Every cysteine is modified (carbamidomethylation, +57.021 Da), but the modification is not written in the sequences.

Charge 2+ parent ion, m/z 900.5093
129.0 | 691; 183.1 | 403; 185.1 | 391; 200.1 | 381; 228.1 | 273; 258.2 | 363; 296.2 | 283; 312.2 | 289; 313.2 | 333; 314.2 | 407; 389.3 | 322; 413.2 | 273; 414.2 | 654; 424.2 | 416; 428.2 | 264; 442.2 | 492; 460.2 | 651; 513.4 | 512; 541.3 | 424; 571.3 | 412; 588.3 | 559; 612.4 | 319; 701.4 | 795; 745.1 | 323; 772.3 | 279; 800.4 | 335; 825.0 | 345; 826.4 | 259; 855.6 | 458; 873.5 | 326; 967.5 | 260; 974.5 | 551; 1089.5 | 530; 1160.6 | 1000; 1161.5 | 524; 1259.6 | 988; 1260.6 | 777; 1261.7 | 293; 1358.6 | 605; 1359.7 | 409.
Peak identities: y(3) (389.3), y(4) (460.2), y(5) (588.3), y(6) (701.4), y(8) (873.5), y(9) (974.5), y(10) (1089.5), y(11) (1160.6), y(12) (1259.6), y(13) (1358.6), b(2) (228.1), b(4) (442.2), b(5) (541.3), b(8) (826.4), y(1)-H2O (129.0), y(8)-H2O²⁺ (428.2), b(3)-NH3 (312.2), b(4)-H2O (424.2), b(10)-NH3 (967.5), a(2) (200.1), a(6) (612.4), a(4) or b(8)²⁺ (414.2), y(11) iso1 (1161.5), y(12) iso1 (1260.6), y(13) iso1 (1359.7)
Best hit: KVTIVVADTGDIQAIEK
Assignment confidence: firm
Elemental formula: C79H138N20O27
Explained intensity: 70%
From protein: Transaldolase (tal, Q119R0)
Position in protein: 11-27
Organism: Trichodesmium erythraeum
Measured neutral mass: 1799.004 Da

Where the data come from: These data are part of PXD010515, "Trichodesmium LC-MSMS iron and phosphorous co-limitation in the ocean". Sample organism: Trichodesmium erythraeum IMS101. The sample: strain: IMS101. The digesting enzyme was trypsin. Instrument of acquisition: Orbitrap Fusion. Expect fragment mass errors of up to 0.5 m/z.